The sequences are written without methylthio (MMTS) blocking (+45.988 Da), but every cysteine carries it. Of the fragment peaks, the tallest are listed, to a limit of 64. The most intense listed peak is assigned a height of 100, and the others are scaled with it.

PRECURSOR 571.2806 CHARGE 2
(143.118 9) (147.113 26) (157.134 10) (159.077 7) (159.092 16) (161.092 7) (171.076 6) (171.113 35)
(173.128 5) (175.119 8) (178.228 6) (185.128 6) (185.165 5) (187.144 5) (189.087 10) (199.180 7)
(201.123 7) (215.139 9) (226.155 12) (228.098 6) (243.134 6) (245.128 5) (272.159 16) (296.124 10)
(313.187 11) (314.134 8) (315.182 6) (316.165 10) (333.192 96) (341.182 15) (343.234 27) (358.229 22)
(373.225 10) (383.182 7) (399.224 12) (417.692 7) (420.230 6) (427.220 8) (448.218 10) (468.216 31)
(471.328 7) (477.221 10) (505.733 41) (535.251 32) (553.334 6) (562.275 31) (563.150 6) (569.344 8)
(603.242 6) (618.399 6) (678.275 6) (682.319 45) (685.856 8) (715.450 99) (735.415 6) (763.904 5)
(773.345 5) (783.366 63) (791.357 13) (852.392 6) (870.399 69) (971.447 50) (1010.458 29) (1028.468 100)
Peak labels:
* 143.118 = a2
* 147.113 = y1
* 159.077 = GT internal
* 159.092 = Imm-W
* 161.092 = TS-CO internal
* 171.076 = TS-H2O internal
* 171.113 = b2
* 189.087 = TS internal
* 272.159 = b3
* 315.182 = y2-H2O
* 316.165 = y2-NH3
* 333.192 = y2
* 341.182 = b4-H2O
* 383.182 = y6-H2O++
* 448.218 = y3
* 477.221 = y8-H2O++
* 505.733 = y9-H2O++
* 535.251 = y4
* 562.275 = precursor-H2O++
* 682.319 = y5
* 783.366 = y6
* 791.357 = b8-H2O
* 852.392 = y7-H2O
* 870.399 = y7
* 971.447 = y8
* 1010.458 = y9-H2O
* 1028.468 = y9
Ranking:
  LGTSTFSDWK, probability 99%
Formula: C52H76N12O17
Monoisotopic mass: 1140.5451 Da
Error: +1.3 ppm
Matched intensity: 65%
Bonds covered: 9 of 9
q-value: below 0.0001
Observed mass: 1140.547 Da
Order not fixed by the main ion series: none

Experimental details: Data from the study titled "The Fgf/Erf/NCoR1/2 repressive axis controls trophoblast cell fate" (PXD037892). The sample was sourced from Mus musculus. Anti-FLAG M2 co-immunoprecipitation from nuclear extracts of Tbl1x-3xFlag trophoblast stem cells; on-bead trypsin/LysC digestion; nano RSLC coupled to Orbitrap Fusion Lumos or Q Exactive HF. Experimental condition: strain: TSGFP trophoblast stem cell line; material: trophoblast stem cells; genotype: Tbl1x-3xFlag overexpression; treatment: PD0325901; dose: 3 µM; extract: anti-FLAG co-immunoprecipitation of nuclear extract, on-bead digest; method: Orbitrap Fusion Lumos. Enzyme: trypsin. These are HCD spectra.